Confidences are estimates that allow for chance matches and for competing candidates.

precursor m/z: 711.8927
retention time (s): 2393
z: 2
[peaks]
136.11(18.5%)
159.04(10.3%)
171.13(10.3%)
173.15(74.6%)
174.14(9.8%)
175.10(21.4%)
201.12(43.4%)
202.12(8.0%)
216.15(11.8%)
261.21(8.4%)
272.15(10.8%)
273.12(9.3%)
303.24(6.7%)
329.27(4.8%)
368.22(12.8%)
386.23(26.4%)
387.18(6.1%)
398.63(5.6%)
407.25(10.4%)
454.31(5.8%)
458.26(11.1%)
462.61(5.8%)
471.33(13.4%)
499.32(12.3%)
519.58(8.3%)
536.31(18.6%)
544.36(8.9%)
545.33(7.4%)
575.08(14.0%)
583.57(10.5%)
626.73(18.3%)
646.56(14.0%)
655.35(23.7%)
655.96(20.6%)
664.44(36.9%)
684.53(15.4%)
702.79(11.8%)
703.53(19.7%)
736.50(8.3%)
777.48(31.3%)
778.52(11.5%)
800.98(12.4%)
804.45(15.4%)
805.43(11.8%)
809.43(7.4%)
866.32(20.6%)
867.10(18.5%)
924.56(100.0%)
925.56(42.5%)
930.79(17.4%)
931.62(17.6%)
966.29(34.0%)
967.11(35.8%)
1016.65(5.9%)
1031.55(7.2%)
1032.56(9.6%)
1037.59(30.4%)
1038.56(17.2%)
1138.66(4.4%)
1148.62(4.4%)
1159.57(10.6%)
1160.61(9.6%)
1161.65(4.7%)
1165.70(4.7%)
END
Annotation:
175.10 y1
407.25 y3
536.31 y4
664.44 y5
777.48 y6
924.56 y7
1037.59 y8
519.58 y8++
1165.70 y9
583.57 y9++
655.35 y11++
171.13 b2
386.23 b4
499.32 b5
1016.65 b9
1148.62 y9-NH3
368.22 b4-H2O
471.33 a5
702.79 parent-H2O++
387.18 b4 13C
778.52 y6 13C
925.56 y7 13C
1038.56 y8 13C
Assignment: LGSQIFIKEMTR [99%]
Calculated mass: 1421.7701 Da
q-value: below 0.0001
Protein match: Tight junction protein 2 (Tjp2, Q9Z0U1)
Protein's organism: Mus musculus
Observed mass: 1421.771 Da

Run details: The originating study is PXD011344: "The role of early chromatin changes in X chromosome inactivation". The sample is from Mus musculus. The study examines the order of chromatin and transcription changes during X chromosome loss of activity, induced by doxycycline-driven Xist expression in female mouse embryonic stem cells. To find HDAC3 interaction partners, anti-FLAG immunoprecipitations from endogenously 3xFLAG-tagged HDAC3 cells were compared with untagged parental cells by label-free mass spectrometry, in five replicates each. Protease used: trypsin. Instrument: Orbitrap Fusion, HCD. The fragment scans are low resolution (about ±0.5 m/z).